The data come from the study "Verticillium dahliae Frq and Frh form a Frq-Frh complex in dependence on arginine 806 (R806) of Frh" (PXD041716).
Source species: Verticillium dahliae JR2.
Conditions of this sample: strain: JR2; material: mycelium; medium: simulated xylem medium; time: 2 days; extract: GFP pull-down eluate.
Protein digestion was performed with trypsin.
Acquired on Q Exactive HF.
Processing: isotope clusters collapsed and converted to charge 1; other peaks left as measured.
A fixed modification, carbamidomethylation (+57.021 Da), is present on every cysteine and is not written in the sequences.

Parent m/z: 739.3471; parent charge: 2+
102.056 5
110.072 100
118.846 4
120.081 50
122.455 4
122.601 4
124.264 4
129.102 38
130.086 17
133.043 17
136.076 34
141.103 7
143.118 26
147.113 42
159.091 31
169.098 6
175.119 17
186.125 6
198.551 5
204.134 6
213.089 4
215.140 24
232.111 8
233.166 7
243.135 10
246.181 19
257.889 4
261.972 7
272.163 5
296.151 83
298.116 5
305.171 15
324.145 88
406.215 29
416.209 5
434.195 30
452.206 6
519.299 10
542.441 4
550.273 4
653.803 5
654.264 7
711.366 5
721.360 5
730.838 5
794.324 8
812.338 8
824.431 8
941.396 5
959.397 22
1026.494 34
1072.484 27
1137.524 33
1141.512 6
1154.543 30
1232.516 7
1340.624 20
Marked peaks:
147.113 → y1 +K
246.181 → y2 +V
406.215 → y3 +C
519.299 → y4 +L
824.431 → y7 +ASF
1026.494 → y9 +SD
1154.543 → y10 +Q
1340.624 → y11 +W
324.145 → b2 +HW
452.206 → b3 +Q
654.264 → b5 +SD
812.338 → b7 +AS
959.397 → b8 +F
1072.484 → b9 +L
1232.516 → b10 +C
129.102 → y1-H2O
130.086 → y1-NH3
1137.524 → y10-NH3
434.195 → b3-H2O
794.324 → b7-H2O
941.396 → b8-H2O
296.151 → a2
730.838 → precursor-NH3^2+
110.072 → Imm-H
120.081 → Imm-F
133.043 → Imm-C(cam)
159.091 → Imm-W
Assignment: HWQSDASFLCVK (almost certain)
Modifications: only the fixed ones
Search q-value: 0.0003
Protein match: Eukaryotic translation initiation factor 3 subunit B (PRT1, A0A2J8DTU9)
Organism: Verticillium dahliae
Measured neutral mass: 1476.680 Da